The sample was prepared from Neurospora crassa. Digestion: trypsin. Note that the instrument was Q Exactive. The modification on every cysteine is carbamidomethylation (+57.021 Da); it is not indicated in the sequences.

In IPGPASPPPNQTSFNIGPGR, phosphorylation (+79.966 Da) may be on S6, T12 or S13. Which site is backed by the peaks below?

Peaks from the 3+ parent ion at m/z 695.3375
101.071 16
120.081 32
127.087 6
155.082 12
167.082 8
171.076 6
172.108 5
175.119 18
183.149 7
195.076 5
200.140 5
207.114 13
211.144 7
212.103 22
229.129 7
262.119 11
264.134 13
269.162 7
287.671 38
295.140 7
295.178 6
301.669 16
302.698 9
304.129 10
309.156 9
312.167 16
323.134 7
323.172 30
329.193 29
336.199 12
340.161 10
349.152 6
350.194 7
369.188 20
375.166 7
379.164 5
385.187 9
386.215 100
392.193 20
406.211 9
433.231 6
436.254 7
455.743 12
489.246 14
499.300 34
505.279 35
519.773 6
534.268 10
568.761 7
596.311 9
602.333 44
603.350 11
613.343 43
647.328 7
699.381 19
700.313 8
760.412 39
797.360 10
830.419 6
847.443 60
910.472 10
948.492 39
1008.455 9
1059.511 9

When tested against b8 at 797.360, y9 at 948.492 and b10 at 1008.455, the placement at S6 holds and the placement at T12 does not. The evidence from b8 at 797.360, y8 at 847.443 and y9 at 948.492 fits S6 and not S13. The modification sits at S6, so the peptide is IPGPAS[+79.9663]PPPNQTSFNIGPGR.

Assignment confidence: 0.99
Interpreted peaks:
101.07 → Q immonium
120.08 → F immonium
127.09 → int(PG-CO)
155.08 → int(PG)
175.12 → y1
183.15 → a2
211.14 → b2
212.10 → int(PN)
262.12 → int(FN)
309.16 → int(PPN)
312.17 → y3-NH3
323.17 → int(PGPA)
329.19 → y3
340.16 → int(PNQ)
349.15 → int(SFN)
369.19 → y4-NH3
386.22 → y4
406.21 → int(PPPN)
436.25 → b5
499.30 → y5
505.28 → b6-H3PO4
534.27 → int(PPPNQ)
596.31 → y6-NH3
602.33 → b7-H3PO4
613.34 → y6
699.38 → b8-H3PO4
700.31 → b7
760.41 → y7
797.36 → b8
830.42 → y8-NH3
847.44 → y8
910.47 → b10-H3PO4
948.49 → y9
1008.46 → b10